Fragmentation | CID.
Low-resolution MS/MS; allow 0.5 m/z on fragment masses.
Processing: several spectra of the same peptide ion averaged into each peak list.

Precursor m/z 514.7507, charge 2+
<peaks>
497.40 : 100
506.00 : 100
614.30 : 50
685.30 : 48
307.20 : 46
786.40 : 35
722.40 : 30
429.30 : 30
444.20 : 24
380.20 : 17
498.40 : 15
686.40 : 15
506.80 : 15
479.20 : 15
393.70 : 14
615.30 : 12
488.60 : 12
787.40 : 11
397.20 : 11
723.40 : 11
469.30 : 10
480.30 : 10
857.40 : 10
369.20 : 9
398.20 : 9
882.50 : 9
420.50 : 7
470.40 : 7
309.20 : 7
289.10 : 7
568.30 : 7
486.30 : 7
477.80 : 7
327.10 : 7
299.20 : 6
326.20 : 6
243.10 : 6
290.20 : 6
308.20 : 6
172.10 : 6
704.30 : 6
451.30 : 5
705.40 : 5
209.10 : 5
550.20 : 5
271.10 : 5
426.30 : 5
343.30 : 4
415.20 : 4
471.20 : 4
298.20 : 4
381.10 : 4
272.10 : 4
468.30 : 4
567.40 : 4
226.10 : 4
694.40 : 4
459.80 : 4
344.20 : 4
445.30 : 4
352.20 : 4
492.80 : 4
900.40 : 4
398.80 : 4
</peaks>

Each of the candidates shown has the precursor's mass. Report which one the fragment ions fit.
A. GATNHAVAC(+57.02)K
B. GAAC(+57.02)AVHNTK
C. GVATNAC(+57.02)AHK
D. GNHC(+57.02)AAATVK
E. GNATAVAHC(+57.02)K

Answer: E
Matched ions (b and y): 9 for A, 5 for B, 2 for C, 8 for D and 16 for E.

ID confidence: almost certain
Interpreted peaks:
m/z 506.00: p-H2O 2+
m/z 614.30: y5
m/z 685.30: y6
m/z 307.20: y2
m/z 786.40: y7
m/z 722.40: b8
m/z 429.30: y8 2+
m/z 444.20: y3
m/z 686.40: y6 iso1
m/z 393.70: y7 2+
m/z 615.30: y5 iso1
m/z 787.40: y7 iso1
m/z 397.20: b5-H2O
m/z 723.40: b8 iso1
m/z 857.40: y8
m/z 882.50: b9
m/z 289.10: y2-H2O
m/z 568.30: b7-NH3
m/z 327.10: b4-NH3
m/z 326.20: b4-H2O
m/z 243.10: b3
m/z 172.10: b2
m/z 704.30: b8-H2O
m/z 415.20: b5
m/z 226.10: b3-NH3
m/z 694.40: a8
m/z 344.20: b4
m/z 445.30: y3 iso1